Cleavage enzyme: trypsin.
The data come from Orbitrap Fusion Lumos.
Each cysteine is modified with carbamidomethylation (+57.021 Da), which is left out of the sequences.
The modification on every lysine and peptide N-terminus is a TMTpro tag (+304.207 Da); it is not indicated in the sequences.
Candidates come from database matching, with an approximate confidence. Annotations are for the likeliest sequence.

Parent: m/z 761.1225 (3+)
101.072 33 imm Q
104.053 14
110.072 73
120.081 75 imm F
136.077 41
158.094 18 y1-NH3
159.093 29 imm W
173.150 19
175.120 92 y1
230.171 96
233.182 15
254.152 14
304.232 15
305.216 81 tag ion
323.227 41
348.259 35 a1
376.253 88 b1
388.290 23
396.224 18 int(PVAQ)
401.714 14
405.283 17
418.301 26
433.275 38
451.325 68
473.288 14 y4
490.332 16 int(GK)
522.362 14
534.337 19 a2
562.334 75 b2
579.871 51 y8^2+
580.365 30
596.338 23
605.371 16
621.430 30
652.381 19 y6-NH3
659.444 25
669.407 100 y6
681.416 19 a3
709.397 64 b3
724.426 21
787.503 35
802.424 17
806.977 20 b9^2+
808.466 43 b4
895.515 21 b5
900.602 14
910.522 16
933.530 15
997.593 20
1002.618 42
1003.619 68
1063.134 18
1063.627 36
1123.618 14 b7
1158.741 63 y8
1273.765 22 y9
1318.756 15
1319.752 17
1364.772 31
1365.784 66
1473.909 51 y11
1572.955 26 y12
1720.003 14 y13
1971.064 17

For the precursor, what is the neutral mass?
2280.346 Da, which is the difference m/z − 1.00728 multiplied by 3.

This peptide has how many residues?
15 residues long.

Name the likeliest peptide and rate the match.
AWFVSLDGKPVAQVR (confidence 0.99)

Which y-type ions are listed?
y1, y4, y6, y8, y9, y11, y12 and y13.

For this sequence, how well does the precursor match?
The theoretical value, m/z 761.1153, yields a relative error of +9.5 ppm.

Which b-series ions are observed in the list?
b1, b2, b3, b4, b5, b7 and b9.